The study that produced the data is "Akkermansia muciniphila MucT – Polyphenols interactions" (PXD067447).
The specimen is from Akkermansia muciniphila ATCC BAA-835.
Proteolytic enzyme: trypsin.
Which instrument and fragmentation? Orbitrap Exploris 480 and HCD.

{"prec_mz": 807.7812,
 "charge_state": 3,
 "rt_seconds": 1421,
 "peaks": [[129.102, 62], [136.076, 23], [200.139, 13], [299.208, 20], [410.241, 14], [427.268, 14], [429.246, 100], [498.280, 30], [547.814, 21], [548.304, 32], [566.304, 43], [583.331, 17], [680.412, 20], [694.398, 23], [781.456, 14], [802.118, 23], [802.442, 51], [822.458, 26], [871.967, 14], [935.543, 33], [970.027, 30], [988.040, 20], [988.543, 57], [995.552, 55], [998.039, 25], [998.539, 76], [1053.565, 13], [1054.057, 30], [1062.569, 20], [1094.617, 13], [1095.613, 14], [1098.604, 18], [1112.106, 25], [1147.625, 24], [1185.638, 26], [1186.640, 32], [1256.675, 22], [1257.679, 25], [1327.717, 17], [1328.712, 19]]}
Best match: KAVQGPVTVDVAASYLQKHPNAK (99%)
Modifications: none
Formula: C108H177N31O32
Theoretical neutral mass: 2420.3176 Da
Precursor error: +1.7 ppm
Share of listed intensity explained: 71%
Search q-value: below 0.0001
Protein's organism: Akkermansia muciniphila
Measured neutral mass: 2420.322 Da
Labelled peaks: 129.102 y(1)-18, 136.076 Y immonium, 200.139 b(2), 299.208 b(3), 410.241 b(4)-17, 427.268 b(4), 429.246 y(4), 498.280 b(10)(2+), 547.814 b(11)(2+), 566.304 y(5), 583.331 b(12)(2+), 680.412 b(7), 694.398 y(6), 781.456 b(8), 822.458 y(7), 935.543 y(8), 988.040 b(19)-18(2+), 988.543 b(19)-17(2+), 995.552 b(10), 998.039 y(19)(2+), 1094.617 b(11), 1095.613 b(11) 13C, 1098.604 y(9), 1185.638 y(10), 1186.640 y(10) 13C, 1256.675 y(11), 1257.679 y(11) 13C, 1327.717 y(12), 1328.712 y(12) 13C